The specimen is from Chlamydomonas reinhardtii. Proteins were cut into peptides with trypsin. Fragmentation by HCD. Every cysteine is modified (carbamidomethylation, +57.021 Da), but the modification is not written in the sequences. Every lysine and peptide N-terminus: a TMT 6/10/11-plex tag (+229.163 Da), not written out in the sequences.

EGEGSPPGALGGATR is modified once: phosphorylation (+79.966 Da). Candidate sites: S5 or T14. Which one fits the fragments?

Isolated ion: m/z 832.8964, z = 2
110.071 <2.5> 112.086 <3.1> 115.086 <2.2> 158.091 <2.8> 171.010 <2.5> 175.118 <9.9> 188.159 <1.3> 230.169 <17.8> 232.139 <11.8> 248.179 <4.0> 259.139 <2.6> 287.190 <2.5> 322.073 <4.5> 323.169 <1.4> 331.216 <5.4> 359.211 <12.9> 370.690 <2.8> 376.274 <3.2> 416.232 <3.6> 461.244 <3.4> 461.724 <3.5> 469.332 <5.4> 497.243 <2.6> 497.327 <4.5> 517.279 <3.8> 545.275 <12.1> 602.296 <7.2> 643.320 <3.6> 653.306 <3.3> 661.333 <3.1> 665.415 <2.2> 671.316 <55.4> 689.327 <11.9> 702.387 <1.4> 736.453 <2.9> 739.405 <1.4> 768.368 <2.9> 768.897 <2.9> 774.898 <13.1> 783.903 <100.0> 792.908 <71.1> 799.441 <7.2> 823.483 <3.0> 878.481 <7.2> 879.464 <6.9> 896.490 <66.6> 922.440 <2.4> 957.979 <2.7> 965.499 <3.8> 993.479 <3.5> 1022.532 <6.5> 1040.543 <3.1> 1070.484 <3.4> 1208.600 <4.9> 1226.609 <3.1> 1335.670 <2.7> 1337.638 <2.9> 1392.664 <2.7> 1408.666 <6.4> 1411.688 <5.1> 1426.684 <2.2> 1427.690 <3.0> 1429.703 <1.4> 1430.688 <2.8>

With the modification at S5, the peptide reads EGEGS[Phospho]PPGALGGATR. Localization to S5 is in line with y5 at 461.244, y9 at 799.441 and y10 at 896.490; localization to T14 is not.

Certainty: 99%
Explained peaks: 112.086 -> immonium R-NH3 | 158.091 -> y1-NH3 | 175.118 -> y1 | 230.169 -> cleaved tag | 259.139 -> y2-NH3 | 323.169 -> internal PPGA | 331.216 -> a1 | 359.211 -> b1 | 416.232 -> b2 | 461.244 -> y5 | 517.279 -> a3 | 545.275 -> b3 | 602.296 -> b4 | 671.316 -> b5-H3PO4 | 702.387 -> y8 | 768.368 -> b6-H3PO4 | 783.903 -> precursor-H3PO4++ | 799.441 -> y9 | 878.481 -> y10-H2O | 879.464 -> y10-NH3 | 896.490 -> y10 | 922.440 -> b8-H3PO4 | 993.479 -> b9-H3PO4 | 1022.532 -> y12-H3PO4 | 1208.600 -> y14-H3PO4